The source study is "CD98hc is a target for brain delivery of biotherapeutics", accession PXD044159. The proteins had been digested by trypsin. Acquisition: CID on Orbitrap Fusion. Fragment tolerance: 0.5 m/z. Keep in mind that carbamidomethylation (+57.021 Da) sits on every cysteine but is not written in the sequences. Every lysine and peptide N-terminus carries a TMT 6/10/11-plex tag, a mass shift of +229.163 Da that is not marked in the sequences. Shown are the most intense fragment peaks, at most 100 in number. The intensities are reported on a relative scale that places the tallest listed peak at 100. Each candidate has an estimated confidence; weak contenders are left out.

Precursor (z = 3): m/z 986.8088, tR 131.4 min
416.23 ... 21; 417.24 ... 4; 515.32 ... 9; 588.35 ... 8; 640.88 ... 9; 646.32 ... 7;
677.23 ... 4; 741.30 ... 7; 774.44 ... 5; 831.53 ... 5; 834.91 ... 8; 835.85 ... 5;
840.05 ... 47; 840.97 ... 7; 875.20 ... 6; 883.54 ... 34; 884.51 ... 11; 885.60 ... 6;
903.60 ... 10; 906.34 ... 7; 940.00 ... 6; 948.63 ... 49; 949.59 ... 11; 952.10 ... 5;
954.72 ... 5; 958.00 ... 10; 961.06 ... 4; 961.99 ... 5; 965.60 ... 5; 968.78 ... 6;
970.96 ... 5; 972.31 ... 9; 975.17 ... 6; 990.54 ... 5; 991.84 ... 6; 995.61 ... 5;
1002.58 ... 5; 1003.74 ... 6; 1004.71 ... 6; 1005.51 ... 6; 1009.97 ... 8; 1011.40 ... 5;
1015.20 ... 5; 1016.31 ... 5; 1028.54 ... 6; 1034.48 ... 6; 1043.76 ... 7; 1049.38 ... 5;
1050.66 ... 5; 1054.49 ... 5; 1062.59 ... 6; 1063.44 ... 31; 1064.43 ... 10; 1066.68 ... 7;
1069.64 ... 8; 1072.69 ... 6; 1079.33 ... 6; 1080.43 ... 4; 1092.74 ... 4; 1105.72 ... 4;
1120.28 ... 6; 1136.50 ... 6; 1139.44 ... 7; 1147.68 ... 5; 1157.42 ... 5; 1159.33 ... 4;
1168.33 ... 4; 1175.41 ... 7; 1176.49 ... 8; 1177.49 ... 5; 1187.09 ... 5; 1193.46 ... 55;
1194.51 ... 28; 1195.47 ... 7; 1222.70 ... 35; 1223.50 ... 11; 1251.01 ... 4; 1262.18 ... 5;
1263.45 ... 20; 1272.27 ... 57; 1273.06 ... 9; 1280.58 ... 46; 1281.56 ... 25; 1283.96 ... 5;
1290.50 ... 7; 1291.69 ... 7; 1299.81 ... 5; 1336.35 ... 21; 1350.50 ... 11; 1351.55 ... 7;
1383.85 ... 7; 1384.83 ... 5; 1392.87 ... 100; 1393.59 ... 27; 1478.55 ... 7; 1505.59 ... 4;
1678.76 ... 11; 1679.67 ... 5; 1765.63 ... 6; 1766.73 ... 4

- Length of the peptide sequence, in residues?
  The peptide has 22 residues.

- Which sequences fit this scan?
  WTCTQSSISPQYNICEQMVQIR - 0.99

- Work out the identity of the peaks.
  515.32 = y4; 646.32 = y5 +M; 774.44 = y6 +Q; 903.60 = y7 +E; 1063.44 = y8 +C; 1290.50 = y10 +NI; 1678.76 = y13 +PQY; 840.05 = y13 2+; 883.54 = y14 2+ +S; 677.23 = b3 +WTC; 906.34 = b5 +TQ; 1193.46 = b8 +SSI; 1280.58 = b9 +S; 640.88 = b9 2+; 834.91 = b12 2+ +PQY; 948.63 = b14 2+ +NI; 1028.54 = b15 2+ +C; 1222.70 = b18 2+ +EQM; 1336.35 = b20 2+ +VQ; 1392.87 = b21 2+ +I; 416.23 = y3 or b1; 1272.27 = y21 2+ or b19 2+; 1064.43 = y8 iso1; 1194.51 = b8 iso1; 1281.56 = b9 iso1; 1291.69 = y10 iso1; 1679.67 = y13 iso1

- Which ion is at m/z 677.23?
  The peak at m/z 677.23 is b3: the first 3 residues (WTC), charge 1+.

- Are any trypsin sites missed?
  It has none.